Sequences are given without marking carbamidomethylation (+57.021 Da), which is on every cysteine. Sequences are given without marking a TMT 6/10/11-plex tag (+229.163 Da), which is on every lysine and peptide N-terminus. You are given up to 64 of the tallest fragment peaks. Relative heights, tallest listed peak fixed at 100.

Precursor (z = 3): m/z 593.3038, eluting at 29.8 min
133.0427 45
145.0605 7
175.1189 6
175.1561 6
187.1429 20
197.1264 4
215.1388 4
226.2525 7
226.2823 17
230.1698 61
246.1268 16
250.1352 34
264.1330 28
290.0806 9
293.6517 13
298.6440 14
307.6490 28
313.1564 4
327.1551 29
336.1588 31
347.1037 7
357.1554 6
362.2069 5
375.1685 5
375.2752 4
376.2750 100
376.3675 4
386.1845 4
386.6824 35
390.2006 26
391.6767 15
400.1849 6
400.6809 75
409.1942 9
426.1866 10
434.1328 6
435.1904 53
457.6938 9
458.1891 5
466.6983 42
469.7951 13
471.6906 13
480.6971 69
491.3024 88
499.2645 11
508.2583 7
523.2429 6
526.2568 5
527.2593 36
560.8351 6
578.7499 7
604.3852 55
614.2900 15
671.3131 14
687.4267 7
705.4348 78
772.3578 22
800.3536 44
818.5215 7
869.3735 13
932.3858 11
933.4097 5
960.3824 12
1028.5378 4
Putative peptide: CHSGECITLDK
Certainty: confident, 99%
Modified residues: only the fixed ones
Monoisotopic mass: 1776.8904 Da
Mass error: -0.5 ppm
Share of listed intensity explained: 74%
Cleavages seen: 10 of 10
Organism: Homo sapiens
Precursor neutral mass: 1776.890 Da
Peak assignments:
133.0427 45 imm. C(cam)
145.0605 7 internal SG
175.1189 6 n/a
175.1561 6 n/a
187.1429 20 internal IT-CO
197.1264 4 internal IT-H2O
215.1388 4 internal IT
226.2525 7 n/a
226.2823 17 n/a
230.1698 61 whole tag
246.1268 16 n/a
250.1352 34 n/a
264.1330 28 b2²⁺
290.0806 9 internal EC
293.6517 13 n/a
298.6440 14 b3-H2O²⁺
307.6490 28 b3²⁺
313.1564 4 n/a
327.1551 29 b4-H2O²⁺
336.1588 31 b4²⁺
347.1037 7 internal GEC
357.1554 6 internal CIT-H2O
362.2069 5 a1
375.1685 5 internal CIT
375.2752 4 n/a
376.2750 100 y1
376.3675 4 n/a
386.1845 4 n/a
386.6824 35 n/a
390.2006 26 b1
391.6767 15 b5-H2O²⁺
400.1849 6 n/a
400.6809 75 b5²⁺
409.1942 9 n/a
426.1866 10 n/a
434.1328 6 internal SGEC
435.1904 53 n/a
457.6938 9 n/a
458.1891 5 n/a
466.6983 42 n/a
469.7951 13 n/a
471.6906 13 b6-H2O²⁺
480.6971 69 b6²⁺
491.3024 88 y2
499.2645 11 a2
508.2583 7 n/a
523.2429 6 n/a
526.2568 5 n/a
527.2593 36 b2
560.8351 6 n/a
578.7499 7 n/a
604.3852 55 y3
614.2900 15 b3
671.3131 14 b4
687.4267 7 y4-H2O
705.4348 78 y4
772.3578 22 a5
800.3536 44 b5
818.5215 7 y5
869.3735 13 n/a
932.3858 11 a6
933.4097 5 n/a
960.3824 12 b6
1028.5378 4 n/a

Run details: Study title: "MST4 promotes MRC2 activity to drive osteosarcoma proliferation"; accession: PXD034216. The sample under study is from Homo sapiens. The sample: strain: SaOS-2; material: osteosarcoma cells; tmt mix: MST4 overexpression and empty vector control, three replicates each. Digestion was done with trypsin. Peptides were fragmented with HCD and the spectra were recorded on Orbitrap Fusion.